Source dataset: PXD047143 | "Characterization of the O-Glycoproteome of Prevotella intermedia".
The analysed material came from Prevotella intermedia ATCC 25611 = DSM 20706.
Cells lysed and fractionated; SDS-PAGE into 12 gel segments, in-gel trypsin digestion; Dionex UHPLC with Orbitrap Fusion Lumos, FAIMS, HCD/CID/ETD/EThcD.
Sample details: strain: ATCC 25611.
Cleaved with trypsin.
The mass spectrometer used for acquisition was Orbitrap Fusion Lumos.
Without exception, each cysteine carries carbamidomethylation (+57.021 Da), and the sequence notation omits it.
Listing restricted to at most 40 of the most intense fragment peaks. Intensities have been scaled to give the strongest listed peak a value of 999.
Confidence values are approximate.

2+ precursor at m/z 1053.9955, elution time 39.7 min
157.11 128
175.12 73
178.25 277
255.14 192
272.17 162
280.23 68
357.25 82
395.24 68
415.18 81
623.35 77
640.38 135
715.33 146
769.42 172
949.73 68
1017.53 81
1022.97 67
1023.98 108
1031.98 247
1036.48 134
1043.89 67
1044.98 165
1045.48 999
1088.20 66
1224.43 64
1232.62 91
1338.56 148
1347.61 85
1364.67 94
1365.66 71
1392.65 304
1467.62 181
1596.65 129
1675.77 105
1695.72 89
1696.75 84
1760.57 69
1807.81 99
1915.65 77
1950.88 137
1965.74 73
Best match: RGVVVEEFTGTGCPWCPR
Confidence: firm
Modified residues: only the fixed ones
Formula: C91H139N27O27S2
Calculated mass: 2105.9775 Da
Error: -0.5 ppm
Intensity explained: 66%
Backbone bonds with an ion: 11 of 17
Precursor neutral mass: 2105.976 Da
Order not fixed by the main ion series: G2-V4, F8-T9, G10-G12, P14-W15
Peaks accounted for:
- parent-NH3²⁺, 1045.48
- b13, 1392.65
- y2-NH3, 255.14
- y12, 1467.62
- b7, 769.42
- parent-H2O²⁺, 1044.98
- y2, 272.17
- y11, 1338.56
- y5, 715.33
- y17, 1950.88
- b6, 640.38
- y13, 1596.65
- y1-H2O, 157.11
- b15, 1675.77
- b12, 1232.62
- y14, 1695.72
- b9, 1017.53
- y3-NH3, 415.18
- b6-NH3, 623.35
- y1, 175.12
- b4-NH3, 395.24